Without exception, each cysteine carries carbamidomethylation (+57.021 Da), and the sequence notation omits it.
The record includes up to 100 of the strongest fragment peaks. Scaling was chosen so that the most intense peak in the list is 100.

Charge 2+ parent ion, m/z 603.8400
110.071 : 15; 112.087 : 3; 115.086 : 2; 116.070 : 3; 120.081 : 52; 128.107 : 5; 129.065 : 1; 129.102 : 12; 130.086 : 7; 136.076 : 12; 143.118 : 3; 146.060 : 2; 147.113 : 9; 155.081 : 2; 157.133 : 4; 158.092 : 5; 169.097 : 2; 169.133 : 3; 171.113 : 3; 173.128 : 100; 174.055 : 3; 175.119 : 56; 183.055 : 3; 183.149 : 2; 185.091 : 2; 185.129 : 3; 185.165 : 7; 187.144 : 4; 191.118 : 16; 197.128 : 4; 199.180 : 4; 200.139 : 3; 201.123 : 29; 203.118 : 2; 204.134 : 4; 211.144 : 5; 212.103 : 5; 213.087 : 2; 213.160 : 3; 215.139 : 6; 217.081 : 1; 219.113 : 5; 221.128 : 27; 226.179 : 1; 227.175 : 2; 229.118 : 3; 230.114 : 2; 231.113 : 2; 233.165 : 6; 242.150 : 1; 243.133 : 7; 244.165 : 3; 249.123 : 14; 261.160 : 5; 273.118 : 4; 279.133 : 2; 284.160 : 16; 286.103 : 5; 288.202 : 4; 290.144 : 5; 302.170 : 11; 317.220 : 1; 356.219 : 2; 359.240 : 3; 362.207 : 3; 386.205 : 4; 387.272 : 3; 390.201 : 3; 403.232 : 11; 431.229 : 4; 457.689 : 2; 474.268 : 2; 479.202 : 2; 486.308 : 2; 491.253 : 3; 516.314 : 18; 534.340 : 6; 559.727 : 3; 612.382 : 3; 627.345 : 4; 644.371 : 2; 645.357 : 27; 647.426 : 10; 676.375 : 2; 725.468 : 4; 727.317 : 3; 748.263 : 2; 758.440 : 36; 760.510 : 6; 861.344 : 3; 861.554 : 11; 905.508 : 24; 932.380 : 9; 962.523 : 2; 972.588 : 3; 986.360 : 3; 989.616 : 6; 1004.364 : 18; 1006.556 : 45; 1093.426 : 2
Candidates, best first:
1) SITFLEILDR - confident, 99%
Modifications: none
Elemental formula: C55H91N13O17
Calculated monoisotopic mass: 1205.6656 Da
Mass error: -0.1 ppm
Matched intensity: 66%
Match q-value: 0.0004
Species: Spodoptera frugiperda
Peak identities: 173.128 = a2; 175.119 = y1; 120.081 = immonium F; 1006.556 = y8; 758.440 = y6; 201.123 = b2; 645.357 = y5; 221.128 = TF-CO internal; 905.508 = y7; 516.314 = y4; 284.160 = b3-H2O; 249.123 = TF internal; 302.170 = b3; 403.232 = y3; 243.133 = LE internal; 215.139 = IT internal; 233.165 = FL-CO internal; 158.092 = y1-NH3; 261.160 = FL internal; 290.144 = y2; 386.205 = y3-NH3; 627.345 = y5-H2O; 273.118 = y2-NH3; 199.180 = IL-CO internal; 197.128 = IT-H2O internal; 431.229 = b4-H2O; 187.144 = IT-CO internal; 362.207 = ITF internal; 229.118 = LD internal; 112.087 = immonium R-NH3; 390.201 = FLE internal; 491.253 = TFLE internal; 356.219 = LEI internal; 227.175 = IL internal; 231.113 = TF-H2O internal

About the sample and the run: The study covers Spodoptera frugiperda and Trichoplusia ni. Conditions of this sample: strain: Sf21; material: cells; extract: tryptic peptides, high pH reversed-phase prefractionated; method: MaxQuant Andromeda peak list, HCD FTMS. Proteolysis was carried out with trypsin. Note that fragments of known charge are reported as if singly charged.